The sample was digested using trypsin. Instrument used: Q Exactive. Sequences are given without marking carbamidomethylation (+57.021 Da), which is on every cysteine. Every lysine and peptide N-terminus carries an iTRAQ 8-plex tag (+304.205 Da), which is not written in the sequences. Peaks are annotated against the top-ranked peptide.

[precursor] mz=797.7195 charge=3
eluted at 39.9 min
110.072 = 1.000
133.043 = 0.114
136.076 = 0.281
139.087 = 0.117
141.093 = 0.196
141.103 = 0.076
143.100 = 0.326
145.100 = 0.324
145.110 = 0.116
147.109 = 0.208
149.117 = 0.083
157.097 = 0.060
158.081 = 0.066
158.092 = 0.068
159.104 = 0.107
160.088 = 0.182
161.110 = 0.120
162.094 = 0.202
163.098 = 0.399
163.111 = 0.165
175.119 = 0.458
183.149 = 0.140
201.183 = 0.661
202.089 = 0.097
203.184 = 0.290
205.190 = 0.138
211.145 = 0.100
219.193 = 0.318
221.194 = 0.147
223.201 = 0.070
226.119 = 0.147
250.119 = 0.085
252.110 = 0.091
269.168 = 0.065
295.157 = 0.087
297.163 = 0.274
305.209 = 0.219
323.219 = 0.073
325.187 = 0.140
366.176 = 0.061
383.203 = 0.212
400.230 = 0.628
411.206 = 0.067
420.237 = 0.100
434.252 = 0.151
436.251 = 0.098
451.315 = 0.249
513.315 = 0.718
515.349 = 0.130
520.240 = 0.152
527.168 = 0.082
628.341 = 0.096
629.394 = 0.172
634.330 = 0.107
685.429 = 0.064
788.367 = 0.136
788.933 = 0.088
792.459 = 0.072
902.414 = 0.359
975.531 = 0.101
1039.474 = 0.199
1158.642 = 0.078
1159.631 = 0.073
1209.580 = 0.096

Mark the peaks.
y_1 +R 175.119 | y_3 +PQ 400.230 | y_4 +I 513.315 | y_5 +D 628.341 | y_6 +C 788.367 | y_7 +N 902.414 | y_8 +H 1039.474 | y_8^2 520.240 | y_10 +GL 1209.580 | b_2 +PI 515.349 | b_3 +N 629.394 | b_4 +Y 792.459 | y_1-NH3 158.092 | y_3-NH3 383.203 | int(HNCD) 527.168 | Imm-H 110.072 | Imm-C(cam) 133.043 | Imm-Y 136.076

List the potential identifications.
PINYCETGLHNCDIPQR
Reliability: high, 99%

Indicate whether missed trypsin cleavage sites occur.
Count: 0.

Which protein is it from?
Nidogen-1 (NID1, P14543), residues 758 to 774.

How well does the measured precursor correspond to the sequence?
The calculated m/z comes out at 797.7211, for an error of -2.0 ppm.